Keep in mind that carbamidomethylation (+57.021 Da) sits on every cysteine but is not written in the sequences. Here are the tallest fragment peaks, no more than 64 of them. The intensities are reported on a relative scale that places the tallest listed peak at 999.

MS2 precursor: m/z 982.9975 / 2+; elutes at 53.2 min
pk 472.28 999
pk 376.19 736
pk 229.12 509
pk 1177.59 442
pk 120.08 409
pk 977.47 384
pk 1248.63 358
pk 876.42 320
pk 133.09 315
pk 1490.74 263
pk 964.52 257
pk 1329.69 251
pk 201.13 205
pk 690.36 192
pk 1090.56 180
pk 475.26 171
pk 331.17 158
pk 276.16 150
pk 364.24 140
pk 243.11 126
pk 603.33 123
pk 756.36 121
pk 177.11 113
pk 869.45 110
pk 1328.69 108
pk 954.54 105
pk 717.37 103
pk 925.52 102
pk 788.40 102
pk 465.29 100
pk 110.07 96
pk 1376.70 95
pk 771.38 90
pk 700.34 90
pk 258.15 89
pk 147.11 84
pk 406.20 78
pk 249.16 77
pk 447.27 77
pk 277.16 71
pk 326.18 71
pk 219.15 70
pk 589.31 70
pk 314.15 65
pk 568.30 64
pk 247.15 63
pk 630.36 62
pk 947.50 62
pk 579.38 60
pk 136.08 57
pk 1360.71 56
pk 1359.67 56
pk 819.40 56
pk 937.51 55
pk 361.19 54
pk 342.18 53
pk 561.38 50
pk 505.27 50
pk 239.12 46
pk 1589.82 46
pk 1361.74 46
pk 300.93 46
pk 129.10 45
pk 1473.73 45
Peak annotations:
147.11 → y1+ +K
276.16 → y2+ +E
472.28 → y4+ +PV
603.33 → y5+ +M
690.36 → y6+ +S
819.40 → y7+ +E
876.42 → y8+ +G
977.47 → y9+ +T
1090.56 → y10+ +L
1177.59 → y11+ +S
1248.63 → y12+ +A
1376.70 → y13+ +Q
1490.74 → y14+ +N
1589.82 → y15+ +V
229.12 → b2+ +DL
376.19 → b3+ +F
475.26 → b4+ +V
589.31 → b5+ +N
717.37 → b6+ +Q
788.40 → b7+ +A
129.10 → y1-H2O+
258.15 → y2-H2O+
1359.67 → y13-NH3+
700.34 → b6-NH3+
771.38 → b7-NH3+
201.13 → a2+
219.15 → internal FV-CO
243.11 → internal NQ
247.15 → internal FV
314.15 → internal NQA
326.18 → internal PVE
342.18 → internal VNQ
361.19 → internal FVN
120.08 → imm F
First choice: DLFVNQASLTGESMPVEK
Probability correct: 99%
Modified residues: none; Calculated monoisotopic mass: 1963.9561 Da; Precursor error: +12.4 ppm; Bond coverage: 15 of 17; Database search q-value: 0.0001; Protein: Magnesium-transporting ATPase, P-type 1 (mgtA, A0A5F0MDN8); Species: Carnobacterium divergens; Precursor neutral mass: 1963.980 Da; Residues the ladder does not order: D1-L2, P15-V16

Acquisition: Conditions of this sample: material: bacterial cells; medium: meat simulation medium; time: exponential growth phase. Digestion was done with trypsin. Acquisition: HCD on Q Exactive HF-X.